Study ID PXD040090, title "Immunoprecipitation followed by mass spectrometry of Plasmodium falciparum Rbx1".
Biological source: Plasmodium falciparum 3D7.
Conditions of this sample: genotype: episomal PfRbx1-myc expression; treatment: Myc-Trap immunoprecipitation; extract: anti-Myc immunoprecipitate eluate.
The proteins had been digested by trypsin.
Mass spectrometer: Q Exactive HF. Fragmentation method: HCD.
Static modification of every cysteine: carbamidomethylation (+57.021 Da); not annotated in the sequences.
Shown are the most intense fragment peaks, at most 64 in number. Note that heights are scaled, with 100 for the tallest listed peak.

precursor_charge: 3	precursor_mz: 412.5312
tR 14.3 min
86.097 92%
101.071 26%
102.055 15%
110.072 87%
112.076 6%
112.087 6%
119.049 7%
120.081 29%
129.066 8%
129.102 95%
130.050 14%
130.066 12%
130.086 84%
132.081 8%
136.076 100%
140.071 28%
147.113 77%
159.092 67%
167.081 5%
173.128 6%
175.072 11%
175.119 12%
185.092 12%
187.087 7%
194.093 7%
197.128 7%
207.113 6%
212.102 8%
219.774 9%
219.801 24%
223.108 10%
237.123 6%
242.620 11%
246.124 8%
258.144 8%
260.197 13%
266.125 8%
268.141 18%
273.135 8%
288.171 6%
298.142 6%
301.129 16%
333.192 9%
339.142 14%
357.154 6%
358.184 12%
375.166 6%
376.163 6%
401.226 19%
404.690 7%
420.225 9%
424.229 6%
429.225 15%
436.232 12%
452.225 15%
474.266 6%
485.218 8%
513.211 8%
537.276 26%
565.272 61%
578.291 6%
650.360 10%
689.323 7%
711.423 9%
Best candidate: QTYHQGTSWK
Reliability: 0.90
Precursor error: -1.1 ppm
Intensity explained: 46%
Bond coverage: 4 of 9
Protein match: Rhoptry neck protein 3 (PF3D7_1252100, Q8I4R5)
Taxon: Plasmodium falciparum
Neutral mass: 1234.572 Da
Identified fragments:
147.113: y1
333.192: y2
420.225: y3
578.291: y5
129.102: y1-H2O
130.086: y1-NH3
689.323: y6-NH3
212.102: b2-H2O
375.166: b3-H2O
513.211: b4-NH3
101.071: a1
110.072: H immonium
136.076: Y immonium
159.092: W immonium